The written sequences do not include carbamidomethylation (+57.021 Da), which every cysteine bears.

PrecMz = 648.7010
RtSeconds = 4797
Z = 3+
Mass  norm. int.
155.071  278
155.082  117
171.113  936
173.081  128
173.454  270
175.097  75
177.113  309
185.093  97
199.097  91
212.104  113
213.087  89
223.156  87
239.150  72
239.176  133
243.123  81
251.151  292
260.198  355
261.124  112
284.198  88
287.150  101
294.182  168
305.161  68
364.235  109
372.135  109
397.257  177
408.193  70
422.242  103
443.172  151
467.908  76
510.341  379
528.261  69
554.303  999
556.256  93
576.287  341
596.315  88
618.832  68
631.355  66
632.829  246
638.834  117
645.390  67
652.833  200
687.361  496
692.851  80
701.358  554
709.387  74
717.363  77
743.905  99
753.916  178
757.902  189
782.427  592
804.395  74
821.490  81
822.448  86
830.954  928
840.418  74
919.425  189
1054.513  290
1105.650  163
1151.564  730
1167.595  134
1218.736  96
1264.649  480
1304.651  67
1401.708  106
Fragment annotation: b2 at 171.113, PGG internal at 212.104, y2 at 260.198, b3 at 284.198, LHL internal at 364.235, PGGC internal at 372.135, y3 at 397.257, PGGCA internal at 443.172, y4 at 510.341, y16+++ at 554.303, PGGCAI internal at 556.256, y12++ at 645.390, y14++ at 753.916, y15++ at 782.427, y7 at 821.490, y16-NH3++ at 822.448, y16++ at 830.954, y10 at 1105.650, y11 at 1218.736
Best candidate: VALPGGCAIGARPVDLHLK [0.99]
Mods: only the fixed ones; Calculated mass: 1943.0775 Da; Precursor error: +1.9 ppm; Matched intensity: 42%; Protein match: UDP-N-acetylglucosamine 1-carboxyvinyltransferase (murA, Q8RIQ1)

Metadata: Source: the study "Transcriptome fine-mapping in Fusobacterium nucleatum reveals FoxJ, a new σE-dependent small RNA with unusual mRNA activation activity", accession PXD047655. The material is from Fusobacterium nucleatum subsp. nucleatum ATCC 23726. The sample: strain: ATCC 23726; material: cells; genome: NZ_CP028109.1. The peptides come from proteins digested with trypsin. The peptide ions were fragmented by HCD; the mass spectrometer was Orbitrap Fusion.